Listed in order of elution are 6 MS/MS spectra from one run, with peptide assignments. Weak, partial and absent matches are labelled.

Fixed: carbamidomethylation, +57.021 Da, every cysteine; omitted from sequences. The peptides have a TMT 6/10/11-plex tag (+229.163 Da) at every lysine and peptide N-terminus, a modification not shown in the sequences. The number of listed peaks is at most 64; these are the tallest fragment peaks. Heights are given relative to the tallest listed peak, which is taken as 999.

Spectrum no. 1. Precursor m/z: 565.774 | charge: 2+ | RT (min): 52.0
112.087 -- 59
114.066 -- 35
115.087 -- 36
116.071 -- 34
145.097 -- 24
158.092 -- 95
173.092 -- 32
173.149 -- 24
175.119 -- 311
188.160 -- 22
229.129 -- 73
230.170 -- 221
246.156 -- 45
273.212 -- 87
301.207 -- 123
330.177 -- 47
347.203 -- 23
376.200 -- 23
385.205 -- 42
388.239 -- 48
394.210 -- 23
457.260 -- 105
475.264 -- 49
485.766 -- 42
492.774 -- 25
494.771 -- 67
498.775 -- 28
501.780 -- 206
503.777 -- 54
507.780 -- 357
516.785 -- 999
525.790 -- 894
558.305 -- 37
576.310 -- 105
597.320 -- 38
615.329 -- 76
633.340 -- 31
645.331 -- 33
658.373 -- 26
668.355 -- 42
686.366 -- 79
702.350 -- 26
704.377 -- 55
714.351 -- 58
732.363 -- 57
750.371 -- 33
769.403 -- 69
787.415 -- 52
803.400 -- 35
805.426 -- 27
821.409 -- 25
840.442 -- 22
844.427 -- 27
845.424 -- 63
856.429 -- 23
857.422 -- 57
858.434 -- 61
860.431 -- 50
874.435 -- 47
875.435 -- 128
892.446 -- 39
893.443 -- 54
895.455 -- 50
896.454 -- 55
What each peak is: 112.087 -> imm. R-NH3 | 145.097 -> internal AT-CO | 158.092 -> y1-NH3+ | 173.092 -> internal AT | 175.119 -> y1+ | 229.129 -> y2-NH3+ | 230.170 -> cleaved tag | 246.156 -> y2+ | 273.212 -> a1+ | 301.207 -> b1+ | 330.177 -> y3-NH3+ | 347.203 -> y3+ | 388.239 -> b2+ | 457.260 -> b3-H3PO4+ | 475.264 -> y5+ | 516.785 -> parent-H3PO4++ | 558.305 -> b4-H3PO4+ | 576.310 -> y6+ | 615.329 -> b5-H3PO4+ | 645.331 -> y7-H3PO4+ | 686.366 -> b6-H3PO4+ | 732.363 -> y8-H3PO4+ | 787.415 -> b7-H3PO4+
Hits:
  ASS(ph)TGATAR (very strong)
Bond coverage: 7 of 8 | From protein: Uncharacterized protein (CHLRE_01g025600v5, A0A2K3E6D0) | Precursor neutral mass: 1129.533 Da

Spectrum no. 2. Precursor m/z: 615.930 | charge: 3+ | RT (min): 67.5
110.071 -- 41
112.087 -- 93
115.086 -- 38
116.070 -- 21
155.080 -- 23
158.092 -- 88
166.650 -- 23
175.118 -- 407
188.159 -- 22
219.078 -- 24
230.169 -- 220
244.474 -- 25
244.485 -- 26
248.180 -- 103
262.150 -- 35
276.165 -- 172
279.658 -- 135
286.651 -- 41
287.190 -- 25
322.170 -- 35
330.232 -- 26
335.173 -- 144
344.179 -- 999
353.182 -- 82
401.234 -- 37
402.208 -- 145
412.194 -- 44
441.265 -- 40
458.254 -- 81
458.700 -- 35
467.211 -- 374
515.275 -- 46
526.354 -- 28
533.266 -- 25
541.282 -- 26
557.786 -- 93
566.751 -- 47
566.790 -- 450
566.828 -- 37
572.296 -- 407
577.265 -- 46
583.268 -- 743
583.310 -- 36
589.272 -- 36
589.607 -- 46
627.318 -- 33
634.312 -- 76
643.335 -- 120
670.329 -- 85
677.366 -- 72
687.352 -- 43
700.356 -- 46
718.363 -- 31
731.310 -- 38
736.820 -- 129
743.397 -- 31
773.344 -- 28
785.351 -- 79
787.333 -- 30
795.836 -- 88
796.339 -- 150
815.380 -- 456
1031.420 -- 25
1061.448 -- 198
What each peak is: 112.087 -> imm. R-NH3 | 158.092 -> y1-NH3+ | 175.118 -> y1+ | 230.169 -> cleaved tag | 276.165 -> y2+ | 279.658 -> y5-H3PO4++ | 287.190 -> b1+ | 344.179 -> y6-H3PO4++ | 401.234 -> b3+ | 402.208 -> y4-H3PO4+ | 458.254 -> b4+ | 467.211 -> y8-H3PO4++ | 515.275 -> b5+ | 572.296 -> b6+ | 583.268 -> parent-H3PO4+++ | 643.335 -> b7+ | 687.352 -> y6-H3PO4+ | 700.356 -> b8+ | 731.310 -> y16-H3PO4++ | 736.820 -> b15-H3PO4++ | 815.380 -> b9+ | 1061.448 -> b11+
Hits:
  GGGGGGAGDMDERGS(ph)TR (very strong)
Bond coverage: 11 of 16 | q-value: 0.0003 | From protein: Uncharacterized protein (CHLRE_01g032150v5, A0A2K3E6T1) | Precursor neutral mass: 1844.768 Da

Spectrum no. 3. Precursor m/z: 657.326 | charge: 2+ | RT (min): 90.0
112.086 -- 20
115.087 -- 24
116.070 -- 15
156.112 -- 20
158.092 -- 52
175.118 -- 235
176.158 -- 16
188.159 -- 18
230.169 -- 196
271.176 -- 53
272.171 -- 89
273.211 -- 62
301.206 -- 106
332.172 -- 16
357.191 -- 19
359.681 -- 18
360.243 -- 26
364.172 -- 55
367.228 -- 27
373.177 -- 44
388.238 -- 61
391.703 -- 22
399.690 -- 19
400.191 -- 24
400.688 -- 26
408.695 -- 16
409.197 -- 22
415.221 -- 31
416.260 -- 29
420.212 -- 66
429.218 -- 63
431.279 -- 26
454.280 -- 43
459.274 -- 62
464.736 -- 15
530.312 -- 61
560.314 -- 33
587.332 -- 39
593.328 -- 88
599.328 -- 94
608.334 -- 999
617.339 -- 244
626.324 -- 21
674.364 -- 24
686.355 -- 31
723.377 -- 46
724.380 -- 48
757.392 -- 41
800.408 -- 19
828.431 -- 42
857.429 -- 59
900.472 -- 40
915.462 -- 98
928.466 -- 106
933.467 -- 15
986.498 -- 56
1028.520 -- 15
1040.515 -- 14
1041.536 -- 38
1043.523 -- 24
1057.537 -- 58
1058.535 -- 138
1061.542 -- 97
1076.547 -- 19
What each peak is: 112.086 -> imm. R-NH3 | 158.092 -> y1-NH3+ | 175.118 -> y1+ | 230.169 -> cleaved tag | 271.176 -> y2-NH3+ | 273.211 -> a1+ | 301.206 -> b1+ | 360.243 -> a2+ | 388.238 -> b2+ | 416.260 -> y4+ | 431.279 -> a3+ | 459.274 -> b3+ | 530.312 -> b4+ | 560.314 -> y6+ | 587.332 -> b5+ | 608.334 -> parent-H3PO4++ | 686.355 -> y8-H3PO4+ | 757.392 -> y9-H3PO4+ | 800.408 -> b8-H3PO4+ | 828.431 -> y10-H3PO4+ | 857.429 -> b9-H3PO4+ | 915.462 -> y11-H3PO4+ | 928.466 -> b10-H3PO4+
Hits:
  ASAAGS(ph)GSGALR (weak)
  ASAAGSGS(ph)GALR (very weak)
The fragments leave the site open.
From protein: Uncharacterized protein (CHLRE_13g603050v5, A0A2K3D186) | Precursor neutral mass: 1312.637 Da

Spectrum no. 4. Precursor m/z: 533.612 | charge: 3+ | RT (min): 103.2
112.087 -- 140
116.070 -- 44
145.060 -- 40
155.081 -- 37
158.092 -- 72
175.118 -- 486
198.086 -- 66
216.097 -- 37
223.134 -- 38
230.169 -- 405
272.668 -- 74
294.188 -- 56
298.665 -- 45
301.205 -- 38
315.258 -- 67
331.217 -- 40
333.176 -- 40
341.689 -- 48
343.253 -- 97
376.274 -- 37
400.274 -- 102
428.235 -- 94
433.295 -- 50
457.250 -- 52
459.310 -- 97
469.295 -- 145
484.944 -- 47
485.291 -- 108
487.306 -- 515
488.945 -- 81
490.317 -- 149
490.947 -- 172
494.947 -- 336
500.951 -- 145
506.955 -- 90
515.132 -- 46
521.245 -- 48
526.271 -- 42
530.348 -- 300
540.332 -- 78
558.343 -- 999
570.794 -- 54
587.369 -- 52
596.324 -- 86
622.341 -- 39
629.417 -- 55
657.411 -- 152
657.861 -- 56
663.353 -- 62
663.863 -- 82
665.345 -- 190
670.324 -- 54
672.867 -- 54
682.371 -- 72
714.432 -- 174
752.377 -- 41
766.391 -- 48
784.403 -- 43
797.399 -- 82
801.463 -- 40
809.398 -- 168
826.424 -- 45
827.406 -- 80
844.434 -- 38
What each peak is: 112.087 -> imm. R-NH3 | 145.060 -> internal GS | 158.092 -> y1-NH3+ | 175.118 -> y1+ | 198.086 -> internal GSA-H2O | 216.097 -> internal GSA | 223.134 -> y3++ | 230.169 -> cleaved tag | 272.668 -> y4++ | 315.258 -> a1+ | 331.217 -> y2+ | 343.253 -> b1+ | 400.274 -> b2+ | 428.235 -> y3-NH3+ | 459.310 -> a3+ | 469.295 -> b3-H2O+ | 487.306 -> b3+ | 500.951 -> parent-H3PO4+++ | 521.245 -> y9++ | 530.348 -> a4+ | 540.332 -> b4-H2O+ | 558.343 -> b4+ | 629.417 -> a5+ | 657.411 -> b5+ | 663.863 -> b12-H3PO4++ | 714.432 -> b6+ | 801.463 -> b7+ | 844.434 -> y8-H3PO4+
Hits:
  LGSAVGSSS(ph)VNRR (weak)
  LGSAVGSS(ph)SVNRR (very weak)
The fragments leave the site open.
From protein: EF-hand domain-containing protein (CHLRE_03g144607v5, A0A2K3DV58) | Precursor neutral mass: 1597.814 Da

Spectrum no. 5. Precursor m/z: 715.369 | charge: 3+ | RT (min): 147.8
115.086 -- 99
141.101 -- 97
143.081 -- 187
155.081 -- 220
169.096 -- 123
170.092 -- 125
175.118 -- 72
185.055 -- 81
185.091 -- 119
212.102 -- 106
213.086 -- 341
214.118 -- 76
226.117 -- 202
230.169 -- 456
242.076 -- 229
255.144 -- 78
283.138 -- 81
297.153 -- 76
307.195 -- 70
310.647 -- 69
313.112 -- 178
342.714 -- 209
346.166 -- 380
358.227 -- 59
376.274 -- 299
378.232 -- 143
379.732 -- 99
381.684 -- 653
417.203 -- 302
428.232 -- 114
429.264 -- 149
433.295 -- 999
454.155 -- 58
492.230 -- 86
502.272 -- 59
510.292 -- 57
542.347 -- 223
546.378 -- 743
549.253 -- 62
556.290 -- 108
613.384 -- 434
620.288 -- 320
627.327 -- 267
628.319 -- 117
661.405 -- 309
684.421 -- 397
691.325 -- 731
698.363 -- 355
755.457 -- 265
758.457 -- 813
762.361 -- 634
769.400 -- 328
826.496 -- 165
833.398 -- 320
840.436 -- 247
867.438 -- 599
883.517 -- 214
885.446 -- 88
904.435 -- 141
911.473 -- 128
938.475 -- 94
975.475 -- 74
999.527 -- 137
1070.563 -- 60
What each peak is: 175.118 -> y1+ | 230.169 -> cleaved tag | 358.227 -> b2+ | 429.264 -> b3+ | 502.272 -> y6+ | 542.347 -> b4+ | 613.384 -> b5+ | 628.319 -> y8-H3PO4+ | 684.421 -> b6+ | 755.457 -> b7+ | 826.496 -> b8+ | 867.438 -> y11-H3PO4+ | 883.517 -> b9+ | 938.475 -> y12-H3PO4+
Hits:
  GAALAAAAGPGAAPAAGS(ph)AAAGGR (very strong)
Bond coverage: 10 of 23 | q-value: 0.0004 | From protein: Uncharacterized protein (CHLRE_13g563006v5, A0A2K3CZ20) | Precursor neutral mass: 2143.085 Da

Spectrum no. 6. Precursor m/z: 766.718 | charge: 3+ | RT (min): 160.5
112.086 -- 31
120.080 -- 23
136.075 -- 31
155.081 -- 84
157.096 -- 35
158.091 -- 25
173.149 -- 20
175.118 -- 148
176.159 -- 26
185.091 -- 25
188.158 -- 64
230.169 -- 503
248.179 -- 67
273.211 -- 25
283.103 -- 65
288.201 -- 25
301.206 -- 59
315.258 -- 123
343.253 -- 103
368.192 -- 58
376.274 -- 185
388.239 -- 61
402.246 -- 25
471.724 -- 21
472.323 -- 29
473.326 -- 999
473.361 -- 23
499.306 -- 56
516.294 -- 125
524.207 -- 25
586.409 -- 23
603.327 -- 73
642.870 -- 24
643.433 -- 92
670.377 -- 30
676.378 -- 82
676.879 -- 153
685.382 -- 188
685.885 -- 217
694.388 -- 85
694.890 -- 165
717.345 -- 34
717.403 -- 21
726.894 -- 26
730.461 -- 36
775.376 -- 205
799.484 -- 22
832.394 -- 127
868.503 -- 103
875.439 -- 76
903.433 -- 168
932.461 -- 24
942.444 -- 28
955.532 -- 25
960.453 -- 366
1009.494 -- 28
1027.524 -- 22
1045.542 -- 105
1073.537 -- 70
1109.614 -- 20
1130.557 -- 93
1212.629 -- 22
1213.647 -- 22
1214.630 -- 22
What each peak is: 155.081 -> internal GP | 157.096 -> internal PS-CO | 185.091 -> internal PS | 230.169 -> cleaved tag | 273.211 -> a1+ | 301.206 -> b1+ | 376.274 -> y1+ | 388.239 -> b2+ | 473.326 -> y2+ | 516.294 -> b3+ | 586.409 -> y3+ | 603.327 -> b4+ | 643.433 -> y4+ | 730.461 -> y5+ | 775.376 -> b6+ | 799.484 -> y6-H3PO4+ | 832.394 -> b7+ | 875.439 -> a8+ | 903.433 -> b8+ | 932.461 -> a9+ | 942.444 -> b9-H2O+ | 960.453 -> b9+ | 1045.542 -> a10+ | 1073.537 -> b10+ | 1130.557 -> b11+
Hits:
  ASQSGDGAGLGPSSS(ph)SGLPK (weak)
  ASQSGDGAGLGPSS(ph)SSGLPK (very weak)
  ASQSGDGAGLGPS(ph)SSSGLPK (very weak)
The fragments leave the site open.
From protein: Oxysterol binding protein (CHLRE_16g670050v5, A0A2K3CUA5) | Precursor neutral mass: 2297.132 Da

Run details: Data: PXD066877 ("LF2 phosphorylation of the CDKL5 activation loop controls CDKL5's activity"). The analysed material came from Chlamydomonas reinhardtii. Conditions of this sample: method: TMT 6-plex, Q Exactive Plus. The enzyme used for digestion was trypsin. Ions fragmented via HCD.